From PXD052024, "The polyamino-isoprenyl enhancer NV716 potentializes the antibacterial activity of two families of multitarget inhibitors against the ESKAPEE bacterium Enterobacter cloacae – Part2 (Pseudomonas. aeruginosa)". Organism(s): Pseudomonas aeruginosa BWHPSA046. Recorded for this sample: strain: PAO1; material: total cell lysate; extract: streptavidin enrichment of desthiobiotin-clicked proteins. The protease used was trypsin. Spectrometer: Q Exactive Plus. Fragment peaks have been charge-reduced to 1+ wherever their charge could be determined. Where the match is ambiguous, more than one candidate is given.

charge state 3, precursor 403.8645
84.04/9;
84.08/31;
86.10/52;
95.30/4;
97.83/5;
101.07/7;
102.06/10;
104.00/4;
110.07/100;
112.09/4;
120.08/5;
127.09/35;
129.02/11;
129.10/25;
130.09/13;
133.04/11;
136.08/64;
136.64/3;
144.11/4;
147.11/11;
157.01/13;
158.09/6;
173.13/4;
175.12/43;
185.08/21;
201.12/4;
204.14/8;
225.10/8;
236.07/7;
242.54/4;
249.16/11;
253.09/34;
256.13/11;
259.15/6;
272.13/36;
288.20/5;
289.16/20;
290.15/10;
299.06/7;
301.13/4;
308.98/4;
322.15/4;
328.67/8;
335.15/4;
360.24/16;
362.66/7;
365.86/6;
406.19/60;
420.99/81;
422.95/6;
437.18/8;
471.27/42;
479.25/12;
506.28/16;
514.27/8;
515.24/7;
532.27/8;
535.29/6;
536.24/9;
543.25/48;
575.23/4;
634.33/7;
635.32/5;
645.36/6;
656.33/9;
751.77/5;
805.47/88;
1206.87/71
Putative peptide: DHTTVLHAC(+57.02)R
Conf.: very high, 99%
Monoisotopic mass: 1208.5720 Da; Error: -0.3 ppm; Matched intensity: 37%; Cleavages seen: 6 of 9; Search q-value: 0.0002; Protein match: Chromosomal replication initiator protein DnaA (dnaA, Q9I7C5); Residues: 480-489; Organism: Pseudomonas aeruginosa; Measured neutral mass: 1208.572 Da; Residues the ladder does not order: D1-H2, T3-V5
Annotation:
110.07,immonium H
406.19,y3
86.10,immonium L/I
543.25,y4
175.12,y1
272.13,y4++
253.09,b2
479.25,y8++
133.04,immonium C(cam)
656.33,y5
536.24,b5-H2O
437.18,b4-H2O
225.10,a2
328.67,y5++
158.09,y1-NH3
335.15,y2
112.09,immonium R-NH3